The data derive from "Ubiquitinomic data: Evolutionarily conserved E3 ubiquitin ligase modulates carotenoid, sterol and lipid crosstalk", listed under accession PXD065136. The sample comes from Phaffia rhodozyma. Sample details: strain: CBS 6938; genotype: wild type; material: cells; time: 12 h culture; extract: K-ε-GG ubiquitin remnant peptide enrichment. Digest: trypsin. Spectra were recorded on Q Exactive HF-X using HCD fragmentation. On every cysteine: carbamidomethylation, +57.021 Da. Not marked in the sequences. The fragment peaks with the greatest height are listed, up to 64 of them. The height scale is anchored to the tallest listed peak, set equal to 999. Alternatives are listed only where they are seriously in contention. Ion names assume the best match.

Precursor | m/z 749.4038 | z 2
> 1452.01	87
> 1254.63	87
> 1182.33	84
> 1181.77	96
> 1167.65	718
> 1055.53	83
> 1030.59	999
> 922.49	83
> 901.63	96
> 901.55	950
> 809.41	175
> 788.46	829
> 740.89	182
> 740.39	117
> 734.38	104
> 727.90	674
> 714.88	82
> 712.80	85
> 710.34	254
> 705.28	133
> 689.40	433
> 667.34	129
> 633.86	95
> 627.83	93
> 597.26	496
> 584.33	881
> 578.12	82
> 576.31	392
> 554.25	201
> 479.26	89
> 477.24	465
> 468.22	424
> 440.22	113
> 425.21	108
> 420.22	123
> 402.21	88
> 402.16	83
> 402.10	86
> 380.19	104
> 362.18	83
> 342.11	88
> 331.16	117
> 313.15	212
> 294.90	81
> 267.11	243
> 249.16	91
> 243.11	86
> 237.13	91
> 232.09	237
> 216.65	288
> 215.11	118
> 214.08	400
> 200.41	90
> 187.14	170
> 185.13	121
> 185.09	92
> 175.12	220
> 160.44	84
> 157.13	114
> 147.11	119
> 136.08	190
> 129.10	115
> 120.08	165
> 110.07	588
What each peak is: y1 +R (175.12), y4 +GST (420.22), y5 +G (477.24), y6 +V (576.31), y7 +L (689.40), y8 +V (788.46), y9 +I (901.55), y10 +E (1030.59), y11 +H (1167.65), y11++ (584.33), y12++ +V (633.86), b2 +[Carbamyl]-ST (232.09), b3 +V (331.16), b4 +H (468.22), b5 +E (597.26), b6 +I (710.34), b7 +V (809.41), b8 +L (922.49), y4-H2O (402.21), b2-H2O (214.08), b3-H2O (313.15), a4 (440.22), precursor-NH3++ (740.89), internal-VH (237.13), internal-HE (267.11), internal-HEI-H2O (362.18), internal-HEI (380.19), internal-VHEI (479.26), imm(H) (110.07)
Hits:
#1 [Carbamyl]-STVHEIVLVGGSTR [0.85]
Modified residues: carbamylation on the N-terminus | Molecular formula: C63H108N20O22 | Monoisotopic mass: 1496.7947 Da | Mass error: -1.1 ppm | Explained intensity: 69% | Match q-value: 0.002 | From protein: Transcriptional coregulator SSA1 (A0A0F7SQV1) | Taxon: Phaffia rhodozyma